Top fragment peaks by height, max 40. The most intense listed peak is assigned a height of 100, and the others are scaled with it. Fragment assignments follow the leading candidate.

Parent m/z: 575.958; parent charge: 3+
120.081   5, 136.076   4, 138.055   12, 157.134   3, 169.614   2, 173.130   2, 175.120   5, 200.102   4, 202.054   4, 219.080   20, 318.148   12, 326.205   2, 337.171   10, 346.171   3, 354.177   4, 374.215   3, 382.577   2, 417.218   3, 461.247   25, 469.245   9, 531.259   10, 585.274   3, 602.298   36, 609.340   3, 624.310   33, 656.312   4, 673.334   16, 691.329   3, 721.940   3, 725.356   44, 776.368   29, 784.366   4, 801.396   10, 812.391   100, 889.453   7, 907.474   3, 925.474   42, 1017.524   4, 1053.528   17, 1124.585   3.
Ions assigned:
immonium Y: 136.076
y1: 175.120
internal AQ: 200.102
b2: 219.080
b3: 318.148
y6-H2O++: 354.177
y3: 374.215
b4: 417.218
y4: 461.247
b5: 531.259
b6-NH3: 585.274
b6: 602.298
b7-CH4SO: 609.340
y5: 624.310
b7-NH3: 656.312
b7: 673.334
y6: 725.356
b8-NH3: 784.366
b8: 801.396
y7: 812.391
y8: 925.474
y9: 1053.528
Rank 1: AM[Oxidation]VVNAAQLSTYSQAR, near certain
Cleavages seen: 13 of 15 | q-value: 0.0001

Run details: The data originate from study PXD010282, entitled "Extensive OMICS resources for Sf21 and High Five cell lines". Organisms in this study: Spodoptera frugiperda and Trichoplusia ni. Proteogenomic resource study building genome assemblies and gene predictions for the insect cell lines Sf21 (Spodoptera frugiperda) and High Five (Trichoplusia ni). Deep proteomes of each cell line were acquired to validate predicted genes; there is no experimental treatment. Experimental condition: strain: High Five; material: cells; extract: tryptic peptides, high pH reversed-phase prefractionated; method: MaxQuant Andromeda peak list, HCD FTMS. Peptides were generated by digestion with trypsin. Processing: isotope clusters collapsed and converted to charge 1; other peaks left as measured.